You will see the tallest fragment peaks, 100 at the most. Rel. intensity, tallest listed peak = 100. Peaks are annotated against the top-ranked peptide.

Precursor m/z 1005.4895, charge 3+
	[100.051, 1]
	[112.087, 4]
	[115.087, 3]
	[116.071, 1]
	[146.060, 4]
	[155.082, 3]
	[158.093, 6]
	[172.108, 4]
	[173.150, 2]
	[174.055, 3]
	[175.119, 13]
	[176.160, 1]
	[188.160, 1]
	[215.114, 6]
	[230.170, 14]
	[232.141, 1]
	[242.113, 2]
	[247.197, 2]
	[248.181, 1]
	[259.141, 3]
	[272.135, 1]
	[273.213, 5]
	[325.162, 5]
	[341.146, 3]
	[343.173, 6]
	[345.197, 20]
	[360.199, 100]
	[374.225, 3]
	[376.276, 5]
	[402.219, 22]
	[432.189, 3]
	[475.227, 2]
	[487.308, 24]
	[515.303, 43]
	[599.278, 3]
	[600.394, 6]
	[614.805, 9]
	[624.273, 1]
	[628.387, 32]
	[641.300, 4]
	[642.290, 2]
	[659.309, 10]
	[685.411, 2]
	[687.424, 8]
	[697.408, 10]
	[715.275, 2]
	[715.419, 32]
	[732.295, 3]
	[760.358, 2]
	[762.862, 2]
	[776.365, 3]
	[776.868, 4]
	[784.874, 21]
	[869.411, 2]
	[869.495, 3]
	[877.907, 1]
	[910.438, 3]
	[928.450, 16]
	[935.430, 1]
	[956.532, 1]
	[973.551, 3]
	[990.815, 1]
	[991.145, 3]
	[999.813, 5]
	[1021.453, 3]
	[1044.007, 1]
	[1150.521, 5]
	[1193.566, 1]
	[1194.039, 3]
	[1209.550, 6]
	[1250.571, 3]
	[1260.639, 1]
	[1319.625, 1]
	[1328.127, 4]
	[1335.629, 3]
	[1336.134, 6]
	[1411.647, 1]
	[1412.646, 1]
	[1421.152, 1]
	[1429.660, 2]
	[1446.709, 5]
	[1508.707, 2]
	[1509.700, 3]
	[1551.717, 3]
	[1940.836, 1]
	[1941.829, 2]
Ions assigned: 112.087 (immonium R-NH3), 155.082 (internal-PG), 158.093 (y1-NH3), 175.119 (y1), 215.114 (y2-NH3), 230.170 (intact tag), 232.141 (y2), 242.113 (internal-SPG), 341.146 (internal-GEPG), 343.173 (y4-NH3), 345.197 (b1), 360.199 (y4), 374.225 (a2), 402.219 (b2), 432.189 (internal-PGSW[Trp->Kynurenin]), 475.227 (y5), 487.308 (a3), 515.303 (b3), 600.394 (a4), 614.805 (y13^2), 628.387 (b4), 641.300 (y7-H2O), 642.290 (y7-NH3), 659.309 (y7), 687.424 (a5), 697.408 (b5-H2O), 715.419 (b5), 760.358 (y8), 776.365 (y17-NH3^2), 776.868 (y17-NH3^2 M+1), 784.874 (y17^2), 869.495 (b7), 877.907 (y19^2), 910.438 (y10-H2O), 928.450 (y10), 956.532 (b8), 999.813 (parent-NH3^3), 1021.453 (y21-NH3^2), 1044.007 (b19^2), 1150.521 (y24^2), 1194.039 (y25^2), 1250.571 (y26^2), 1260.639 (b10), 1319.625 (b25-NH3^2), 1328.127 (b25^2), 1335.629 (y28^2), 1336.134 (y28^2 M+1), 1446.709 (b12), 1551.717 (y17-NH3)
Candidate: [TMT6plex]-DGLLSPGSW[Trp->Kynurenin]NGEPGGEGSRPATPSDGAGR
Estimated probability: 85%
Could also be: something unlisted - 15%
Chemical formula: C122[13C]4H197N38[15N]O47
Monoisotopic mass: 3013.4329 Da
Error: +4.6 ppm
Matched intensity: 85%
Taxon: Mus musculus

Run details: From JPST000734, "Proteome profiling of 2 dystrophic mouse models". Source species: Mus musculus. Experimental condition: strain: C57BL/6 background; material: tibialis anterior muscle; health: mixed: healthy and Duchenne muscular dystrophy models; multiplexed genotypes: wild type, mdx, mdx52 (3 mice each); fraction: IEF fraction 28. Proteolysis: trypsin. The mass spectrometer used was Q Exactive, with HCD as the fragmentation method.